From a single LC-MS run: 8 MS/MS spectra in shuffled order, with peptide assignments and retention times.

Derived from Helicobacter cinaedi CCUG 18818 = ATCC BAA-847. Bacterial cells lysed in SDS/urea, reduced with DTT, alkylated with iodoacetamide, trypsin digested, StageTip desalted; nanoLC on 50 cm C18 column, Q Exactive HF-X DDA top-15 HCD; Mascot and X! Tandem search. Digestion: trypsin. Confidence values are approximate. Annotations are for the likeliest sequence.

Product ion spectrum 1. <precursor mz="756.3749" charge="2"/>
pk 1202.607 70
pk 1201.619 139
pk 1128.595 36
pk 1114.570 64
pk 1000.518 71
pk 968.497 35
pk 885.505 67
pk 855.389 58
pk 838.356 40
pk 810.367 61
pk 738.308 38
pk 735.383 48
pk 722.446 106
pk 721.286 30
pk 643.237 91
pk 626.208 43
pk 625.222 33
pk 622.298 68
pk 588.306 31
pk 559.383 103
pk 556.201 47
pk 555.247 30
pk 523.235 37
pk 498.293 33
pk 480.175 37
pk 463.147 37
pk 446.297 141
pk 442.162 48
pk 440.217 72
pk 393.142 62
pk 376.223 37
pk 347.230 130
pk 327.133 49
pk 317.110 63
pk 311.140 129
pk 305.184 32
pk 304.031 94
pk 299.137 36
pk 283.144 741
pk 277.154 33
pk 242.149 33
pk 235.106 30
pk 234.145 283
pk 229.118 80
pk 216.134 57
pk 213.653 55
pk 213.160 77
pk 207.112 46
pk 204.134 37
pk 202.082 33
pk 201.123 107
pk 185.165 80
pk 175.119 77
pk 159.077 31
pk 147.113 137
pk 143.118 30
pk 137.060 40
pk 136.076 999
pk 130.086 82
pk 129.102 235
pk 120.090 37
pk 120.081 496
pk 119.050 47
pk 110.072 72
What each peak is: y1 = 147.113; y2 = 234.145; y3 = 347.230; y4 = 446.297; y5 = 559.383; y6 = 722.446; y7 = 885.505; y9 = 1114.570; y10 = 1201.619; b2 = 311.140; y1-H2O = 129.102; y1-NH3 = 130.086; y2-H2O = 216.134; a2 = 283.144; internal IV-CO = 185.165; internal IS = 201.123; internal SN = 202.082; internal FS-CO = 207.112; internal IV = 213.160; internal FS = 235.106; internal YI = 277.154; internal YY-CO = 299.137; internal SND = 317.110; internal YY = 327.133; internal YIV = 376.223; internal NDY = 393.142; internal YYI = 440.217; internal DYY = 442.162; internal SNDY = 480.175; internal DYYI = 555.247; internal NDYY = 556.201; F immonium = 120.081; Y immonium = 136.076
Possible identities:
  YFSNDYYIVISK (confidence 99%)
Retention time: 100.6 min

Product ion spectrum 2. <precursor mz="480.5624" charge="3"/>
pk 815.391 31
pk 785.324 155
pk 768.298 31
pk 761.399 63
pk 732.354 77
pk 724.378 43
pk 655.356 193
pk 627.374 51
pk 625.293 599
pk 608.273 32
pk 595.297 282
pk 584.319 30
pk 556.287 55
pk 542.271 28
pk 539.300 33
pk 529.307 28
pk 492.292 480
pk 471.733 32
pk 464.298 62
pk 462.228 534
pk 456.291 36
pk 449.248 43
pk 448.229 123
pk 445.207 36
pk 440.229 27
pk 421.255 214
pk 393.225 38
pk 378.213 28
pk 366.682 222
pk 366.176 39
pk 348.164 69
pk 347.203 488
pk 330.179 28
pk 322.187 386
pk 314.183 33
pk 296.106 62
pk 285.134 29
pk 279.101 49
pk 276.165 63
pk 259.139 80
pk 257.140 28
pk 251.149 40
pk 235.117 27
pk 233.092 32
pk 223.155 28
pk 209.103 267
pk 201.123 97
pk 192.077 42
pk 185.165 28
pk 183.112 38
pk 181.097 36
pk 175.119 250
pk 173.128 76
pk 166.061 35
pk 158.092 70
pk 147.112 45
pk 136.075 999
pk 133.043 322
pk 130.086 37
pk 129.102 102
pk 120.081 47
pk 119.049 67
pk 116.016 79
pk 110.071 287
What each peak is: y1 = 175.119; y2 = 276.165; y3 = 347.203; y4 = 462.228; y5 = 625.293; y6 = 785.324; b2 = 209.103; b3 = 322.187; b4 = 421.255; b5 = 492.292; b6 = 655.356; b7 = 815.391; y1-NH3 = 158.092; y2-NH3 = 259.139; y3-NH3 = 330.179; y4-NH3 = 445.207; y6-NH3 = 768.298; a5 = 464.298; internal HL-CO = 223.155; internal HL = 251.149; H immonium = 110.071; C(cam) immonium = 133.043; Y immonium = 136.075
Possible identities:
  AHLVAYC(cam)YDATR (confidence 99%)
Retention time: 52.3 min

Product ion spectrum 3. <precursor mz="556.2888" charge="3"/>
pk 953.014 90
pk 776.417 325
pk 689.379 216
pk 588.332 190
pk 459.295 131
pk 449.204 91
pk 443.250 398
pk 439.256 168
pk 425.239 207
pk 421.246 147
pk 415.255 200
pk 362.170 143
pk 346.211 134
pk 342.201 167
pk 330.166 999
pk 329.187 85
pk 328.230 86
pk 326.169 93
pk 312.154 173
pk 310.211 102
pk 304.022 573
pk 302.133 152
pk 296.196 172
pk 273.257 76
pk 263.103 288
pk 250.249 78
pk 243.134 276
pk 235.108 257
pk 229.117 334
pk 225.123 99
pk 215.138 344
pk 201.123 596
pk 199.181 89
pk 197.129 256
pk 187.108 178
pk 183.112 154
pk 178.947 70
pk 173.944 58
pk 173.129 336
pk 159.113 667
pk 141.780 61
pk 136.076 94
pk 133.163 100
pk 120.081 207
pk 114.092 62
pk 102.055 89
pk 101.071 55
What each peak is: y3 = 346.211; y4 = 459.295; y5 = 588.332; y6 = 689.379; y7 = 776.417; b2 = 187.108; b3 = 302.133; b4 = 449.204; y2-NH3 = 201.123; y3-NH3 = 329.187; a2 = 159.113; internal VET-H2O = 312.154; internal VET = 330.166; internal VDF = 362.170; internal VETL = 443.250; Q immonium = 101.071; E immonium = 102.055; F immonium = 120.081
Possible identities:
  SVDFVETLSTELQAK (confidence 99%)
Retention time: 115.4 min

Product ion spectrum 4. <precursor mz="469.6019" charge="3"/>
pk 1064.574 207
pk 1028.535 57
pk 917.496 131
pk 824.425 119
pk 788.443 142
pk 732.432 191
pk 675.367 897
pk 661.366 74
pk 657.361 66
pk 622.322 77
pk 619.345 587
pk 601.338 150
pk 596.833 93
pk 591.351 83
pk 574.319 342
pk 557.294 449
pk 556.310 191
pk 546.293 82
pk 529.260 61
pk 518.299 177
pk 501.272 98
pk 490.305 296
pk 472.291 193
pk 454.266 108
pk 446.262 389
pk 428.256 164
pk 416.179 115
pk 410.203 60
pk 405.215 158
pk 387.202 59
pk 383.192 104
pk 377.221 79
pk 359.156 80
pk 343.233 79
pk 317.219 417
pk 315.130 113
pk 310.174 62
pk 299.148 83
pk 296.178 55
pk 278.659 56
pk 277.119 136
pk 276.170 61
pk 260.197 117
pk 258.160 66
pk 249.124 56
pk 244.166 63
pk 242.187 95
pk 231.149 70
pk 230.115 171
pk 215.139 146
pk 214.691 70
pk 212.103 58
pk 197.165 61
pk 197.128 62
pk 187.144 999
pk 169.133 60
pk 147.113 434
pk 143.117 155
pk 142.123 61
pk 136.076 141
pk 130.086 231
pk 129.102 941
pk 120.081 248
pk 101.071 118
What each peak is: y1 = 147.113; y2 = 260.197; y3 = 317.219; y4 = 446.262; y5 = 574.319; y6 = 675.367; y7 = 788.443; y8 = 917.496; y9 = 1064.574; y10 2+ = 596.833; b2 = 215.139; b3 = 343.233; b4 = 490.305; b5 = 619.345; b5 2+ = 310.174; b6 = 732.432; y1-H2O = 129.102; y1-NH3 = 130.086; y2-H2O = 242.187; y4-H2O = 428.256; y5-H2O = 556.310; y5-NH3 = 557.294; y5-H2O 2+ = 278.659; y6-H2O = 657.361; b2-H2O = 197.128; b4-H2O = 472.291; b5-H2O = 601.338; a2 = 187.144; a5 = 591.351; internal TQ-H2O = 212.103; internal TQ = 230.115; internal FE-CO = 249.124; internal KF = 276.170; internal FE = 277.119; internal QEG = 315.130; internal TQE = 359.156; internal KFE-H2O = 387.202; internal KFE = 405.215; internal TQEG = 416.179; internal LKFE = 518.299; Q immonium = 101.071; F immonium = 120.081
Possible identities:
  TLKFEITQEGIK (confidence 99%)
Retention time: 76.0 min

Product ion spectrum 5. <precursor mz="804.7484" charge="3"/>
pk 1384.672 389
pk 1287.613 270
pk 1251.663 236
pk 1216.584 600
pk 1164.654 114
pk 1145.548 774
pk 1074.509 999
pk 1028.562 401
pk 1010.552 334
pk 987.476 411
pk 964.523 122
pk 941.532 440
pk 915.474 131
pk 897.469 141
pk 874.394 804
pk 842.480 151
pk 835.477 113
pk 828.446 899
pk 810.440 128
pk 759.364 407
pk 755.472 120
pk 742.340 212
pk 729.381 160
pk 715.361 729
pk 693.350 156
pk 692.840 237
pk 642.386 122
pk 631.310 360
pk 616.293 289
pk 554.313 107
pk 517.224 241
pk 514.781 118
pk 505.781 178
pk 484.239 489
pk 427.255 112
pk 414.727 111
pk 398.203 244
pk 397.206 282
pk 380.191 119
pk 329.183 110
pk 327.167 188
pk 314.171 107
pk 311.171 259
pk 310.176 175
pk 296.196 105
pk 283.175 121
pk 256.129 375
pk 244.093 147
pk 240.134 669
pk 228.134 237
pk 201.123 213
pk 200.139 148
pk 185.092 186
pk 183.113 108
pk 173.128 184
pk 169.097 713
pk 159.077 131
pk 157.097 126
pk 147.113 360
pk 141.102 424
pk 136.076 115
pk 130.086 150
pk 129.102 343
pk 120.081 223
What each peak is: y1 = 147.113; y2 = 310.176; y3 = 397.206; y4 = 484.239; y5 = 631.310; y6 = 759.364; y6 2+ = 380.191; y7 = 874.394; y8 = 987.476; y9 = 1074.509; y10 = 1145.548; y11 = 1216.584; y12 = 1287.613; y13 = 1384.672; y13 2+ = 692.840; b5 = 517.224; b6 = 616.293; b7 = 715.361; b8 = 828.446; b8 2+ = 414.727; b9 = 941.532; b10 = 1028.562; b10 2+ = 514.781; y1-H2O = 129.102; y1-NH3 = 130.086; y6-NH3 = 742.340; b8-H2O = 810.440; b10-H2O = 1010.552; b10-H2O 2+ = 505.781; a2 = 159.077; internal PA-CO = 141.102; internal SP-CO = 157.097; internal PA = 169.097; internal LS-CO = 173.128; internal LS-H2O = 183.113; internal SP = 185.092; internal LS = 201.123; internal PAA = 240.134; internal DQ = 244.093; internal SPA = 256.129; internal PAAA = 311.171; internal DVV = 314.171; internal SPAA = 327.167; internal PAAAS = 398.203; internal DVVL = 427.255; F immonium = 120.081; Y immonium = 136.076
Possible identities:
  DASKDVVLLSPAAASLDQFSSYK (confidence 99%)
Retention time: 114.5 min

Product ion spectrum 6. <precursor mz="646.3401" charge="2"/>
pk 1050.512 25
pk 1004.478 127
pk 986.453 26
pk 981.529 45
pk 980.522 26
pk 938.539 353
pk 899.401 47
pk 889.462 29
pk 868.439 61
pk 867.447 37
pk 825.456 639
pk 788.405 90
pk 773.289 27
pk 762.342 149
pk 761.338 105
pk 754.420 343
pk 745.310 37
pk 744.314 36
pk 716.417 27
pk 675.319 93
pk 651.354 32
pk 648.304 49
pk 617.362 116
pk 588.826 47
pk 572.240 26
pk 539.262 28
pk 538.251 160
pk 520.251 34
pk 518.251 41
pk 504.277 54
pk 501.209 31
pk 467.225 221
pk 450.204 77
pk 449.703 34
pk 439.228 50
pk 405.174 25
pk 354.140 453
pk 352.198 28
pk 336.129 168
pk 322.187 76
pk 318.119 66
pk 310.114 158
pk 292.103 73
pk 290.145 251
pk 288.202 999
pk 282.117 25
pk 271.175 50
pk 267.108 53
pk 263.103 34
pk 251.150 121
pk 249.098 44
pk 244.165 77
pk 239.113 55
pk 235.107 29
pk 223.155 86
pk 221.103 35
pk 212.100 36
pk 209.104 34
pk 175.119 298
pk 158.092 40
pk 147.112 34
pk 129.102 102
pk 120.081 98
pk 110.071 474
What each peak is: y1 = 175.119; y2 = 288.202; y4 = 504.277; y5 = 617.362; y6 = 754.420; y7 = 825.456; y8 = 938.539; y10 2+ = 588.826; b3 = 354.140; b4 = 467.225; b6 = 675.319; b7 = 788.405; b9 = 1004.478; y1-NH3 = 158.092; y2-NH3 = 271.175; b3-H2O = 336.129; b5-H2O = 520.251; a4 = 439.228; internal AH = 209.104; internal TH-H2O = 221.103; internal HL-CO = 223.155; internal TH = 239.113; internal HL = 251.150; internal HLA = 322.187; internal THL = 352.198; H immonium = 110.071
Possible identities:
  DTHLAHITDLR (confidence 99%)
Retention time: 52.5 min

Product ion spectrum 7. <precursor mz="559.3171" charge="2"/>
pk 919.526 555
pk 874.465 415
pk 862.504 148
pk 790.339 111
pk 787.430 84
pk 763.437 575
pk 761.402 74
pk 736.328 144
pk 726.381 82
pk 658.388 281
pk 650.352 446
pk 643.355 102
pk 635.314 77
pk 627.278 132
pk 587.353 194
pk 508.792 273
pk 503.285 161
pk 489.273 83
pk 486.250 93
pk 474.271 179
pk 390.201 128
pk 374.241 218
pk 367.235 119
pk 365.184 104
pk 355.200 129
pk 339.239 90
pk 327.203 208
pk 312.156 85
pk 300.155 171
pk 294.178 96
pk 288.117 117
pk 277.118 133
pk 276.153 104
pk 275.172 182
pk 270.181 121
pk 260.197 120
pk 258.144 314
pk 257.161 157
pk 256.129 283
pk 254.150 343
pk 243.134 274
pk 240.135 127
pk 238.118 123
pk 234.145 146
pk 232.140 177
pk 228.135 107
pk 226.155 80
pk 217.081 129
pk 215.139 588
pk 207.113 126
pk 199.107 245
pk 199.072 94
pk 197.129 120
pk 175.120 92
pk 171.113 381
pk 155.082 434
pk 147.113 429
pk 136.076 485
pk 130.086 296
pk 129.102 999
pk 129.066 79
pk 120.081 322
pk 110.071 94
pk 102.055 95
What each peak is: y1 = 147.113; y2 = 275.172; y3 = 374.241; y4 = 503.285; y5 = 650.352; y6 = 763.437; y7 = 862.504; y8 = 919.526; y9 2+ = 508.792; b2 = 199.107; b3 = 256.129; b4 = 355.200; y1-H2O = 129.102; y1-NH3 = 130.086; y2-H2O = 257.161; y2-NH3 = 258.144; b3-H2O = 238.118; b7-H2O = 726.381; a2 = 171.113; a3 = 228.135; a4 = 327.203; internal PGV = 254.150; internal GVI = 270.181; internal PGVI = 367.235; internal IFE = 390.201; internal VIFE = 489.273; E immonium = 102.055; F immonium = 120.081
Possible identities:
  TPGVIFEVQK (confidence 99%)
Retention time: 76.4 min

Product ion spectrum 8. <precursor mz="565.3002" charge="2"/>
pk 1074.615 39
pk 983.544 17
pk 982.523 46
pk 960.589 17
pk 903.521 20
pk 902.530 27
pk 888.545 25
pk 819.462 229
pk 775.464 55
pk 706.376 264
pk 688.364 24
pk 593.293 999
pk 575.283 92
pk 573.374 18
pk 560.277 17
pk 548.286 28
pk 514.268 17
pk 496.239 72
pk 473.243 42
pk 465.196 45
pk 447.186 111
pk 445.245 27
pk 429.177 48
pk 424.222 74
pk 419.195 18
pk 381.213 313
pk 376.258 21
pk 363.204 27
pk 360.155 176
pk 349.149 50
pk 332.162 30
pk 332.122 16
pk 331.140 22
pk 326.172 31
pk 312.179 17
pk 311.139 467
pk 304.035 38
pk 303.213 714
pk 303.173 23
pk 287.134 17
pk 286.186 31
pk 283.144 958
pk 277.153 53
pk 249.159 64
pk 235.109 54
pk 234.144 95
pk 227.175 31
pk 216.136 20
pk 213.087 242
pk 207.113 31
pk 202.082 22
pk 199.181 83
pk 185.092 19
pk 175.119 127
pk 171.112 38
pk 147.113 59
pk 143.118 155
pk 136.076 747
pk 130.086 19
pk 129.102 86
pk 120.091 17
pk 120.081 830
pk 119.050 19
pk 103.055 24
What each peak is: y1 = 147.113; y2 = 234.144; y3 = 381.213; y4 = 496.239; y5 = 593.293; y6 = 706.376; y7 = 819.462; y8 = 982.523; b2 = 311.139; b3 = 424.222; y1-H2O = 129.102; y1-NH3 = 130.086; y2-H2O = 216.136; y3-H2O = 363.204; y5-H2O = 575.283; y6-H2O = 688.364; a2 = 283.144; internal PD-CO = 185.092; internal LL-CO = 199.181; internal FS-CO = 207.113; internal PD = 213.087; internal LL = 227.175; internal FS = 235.109; internal YL-CO = 249.159; internal YL = 277.153; internal LPD = 326.172; internal PDF = 360.155; internal PDFS = 447.186; F immonium = 120.081; Y immonium = 136.076
Possible identities:
  FYLLPDFSK (confidence 99%)
Retention time: 114.7 min